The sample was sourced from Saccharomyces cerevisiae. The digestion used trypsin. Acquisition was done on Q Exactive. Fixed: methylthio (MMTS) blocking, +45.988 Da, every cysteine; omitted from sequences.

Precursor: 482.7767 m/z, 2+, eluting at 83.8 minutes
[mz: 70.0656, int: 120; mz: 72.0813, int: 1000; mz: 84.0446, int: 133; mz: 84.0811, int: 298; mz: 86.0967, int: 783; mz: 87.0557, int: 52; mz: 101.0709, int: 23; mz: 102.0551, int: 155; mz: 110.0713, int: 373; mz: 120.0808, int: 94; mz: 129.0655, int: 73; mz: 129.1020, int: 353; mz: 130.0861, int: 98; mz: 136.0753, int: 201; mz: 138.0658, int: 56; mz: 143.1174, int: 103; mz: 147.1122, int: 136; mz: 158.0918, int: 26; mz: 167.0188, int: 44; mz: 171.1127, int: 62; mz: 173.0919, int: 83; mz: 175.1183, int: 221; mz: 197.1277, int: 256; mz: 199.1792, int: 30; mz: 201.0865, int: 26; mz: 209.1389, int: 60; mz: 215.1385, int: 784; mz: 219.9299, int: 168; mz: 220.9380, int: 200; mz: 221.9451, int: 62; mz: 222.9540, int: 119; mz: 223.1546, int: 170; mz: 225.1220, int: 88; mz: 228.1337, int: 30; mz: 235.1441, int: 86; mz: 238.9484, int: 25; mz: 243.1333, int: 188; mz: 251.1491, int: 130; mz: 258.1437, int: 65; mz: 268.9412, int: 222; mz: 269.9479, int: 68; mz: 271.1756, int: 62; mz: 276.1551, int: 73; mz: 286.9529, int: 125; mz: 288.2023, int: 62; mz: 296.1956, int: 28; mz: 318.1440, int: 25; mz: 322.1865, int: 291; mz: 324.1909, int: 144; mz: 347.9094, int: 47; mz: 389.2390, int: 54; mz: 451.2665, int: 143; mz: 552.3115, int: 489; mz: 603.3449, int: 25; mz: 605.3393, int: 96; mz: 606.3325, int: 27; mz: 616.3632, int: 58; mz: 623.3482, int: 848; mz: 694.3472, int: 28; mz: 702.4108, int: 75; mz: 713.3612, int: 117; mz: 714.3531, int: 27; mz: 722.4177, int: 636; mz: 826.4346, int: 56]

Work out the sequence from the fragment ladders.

The neutral mass is 963.539 Da for the 2+ precursor at m/z 482.7767.

y series read C-terminus first; origin at water plus a proton (19.018):
y1 175.1183: +156.1005 = R
y2 288.2023: +113.0840 = L/I
y3 451.2665: +163.0642 = Y
y4 552.3115: +101.0450 = T
y5 623.3482: +71.0367 = A
y6 722.4177: +99.0695 = V
Final y -> MH+: 242.13 = a gap that could be E + L/I, or K + N

Result: [242.13]VATYLR, incomplete where a mass is shown. Leu and Ile weigh the same, so both are written L.

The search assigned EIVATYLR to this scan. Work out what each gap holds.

242.13: EI, 242.127 by calculation
The peptide's calculated mass is 963.539 Da.

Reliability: confident
Interpreted peaks:
  72.0813 imm V
  84.0446 imm E-H2O
  86.0967 imm L/I
  102.0551 a1
  136.0753 imm Y
  143.1174 internal VA-CO
  158.0918 y1-NH3
  171.1127 internal VA
  173.0919 internal AT
  175.1183 y1
  215.1385 a2
  225.1220 b2-H2O
  243.1333 b2
  271.1756 y2-NH3
  288.2023 y2
  324.1909 b3-H2O
  451.2665 y3
  552.3115 y4
  605.3393 y5-H2O
  623.3482 y5
  722.4177 y6